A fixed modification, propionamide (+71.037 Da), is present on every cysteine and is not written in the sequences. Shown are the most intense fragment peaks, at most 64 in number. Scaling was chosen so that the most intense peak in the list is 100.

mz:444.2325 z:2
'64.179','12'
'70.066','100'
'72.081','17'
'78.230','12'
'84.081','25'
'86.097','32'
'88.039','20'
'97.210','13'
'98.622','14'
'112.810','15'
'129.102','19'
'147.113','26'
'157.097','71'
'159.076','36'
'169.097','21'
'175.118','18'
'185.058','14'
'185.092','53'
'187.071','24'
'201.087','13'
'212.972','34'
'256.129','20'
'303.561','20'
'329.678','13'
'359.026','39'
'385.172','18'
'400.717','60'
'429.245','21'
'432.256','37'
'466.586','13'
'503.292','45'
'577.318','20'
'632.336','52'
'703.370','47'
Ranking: {"SPAEASGLR": "firm, 99%"}
Mods: none
Chemical formula: C36H62N12O14
Precursor mass error: -0.4 ppm
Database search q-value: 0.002
Neutral mass: 886.450 Da
Specificity: one end was not made by the enzyme
Peak assignments:
m/z 175.118: y1 +R
m/z 432.256: y4 +SGL
m/z 503.292: y5 +A
m/z 632.336: y6 +E
m/z 703.370: y7 +A
m/z 400.717: y8^2 +P
m/z 185.092: b2 +SP
m/z 256.129: b3 +A
m/z 385.172: b4 +E
m/z 157.097: a2
m/z 159.076: int(AS)
m/z 169.097: int(PA)
m/z 201.087: int(AE)
m/z 70.066: immonium P
m/z 86.097: immonium L/I

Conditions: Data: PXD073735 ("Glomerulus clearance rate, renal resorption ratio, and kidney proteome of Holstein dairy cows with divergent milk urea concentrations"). This one is from Bos taurus. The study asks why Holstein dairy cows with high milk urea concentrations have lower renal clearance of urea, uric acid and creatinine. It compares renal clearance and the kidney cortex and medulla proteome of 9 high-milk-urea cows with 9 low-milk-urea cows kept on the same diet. The digest was prepared with trypsin. MS instrument: Q Exactive HF.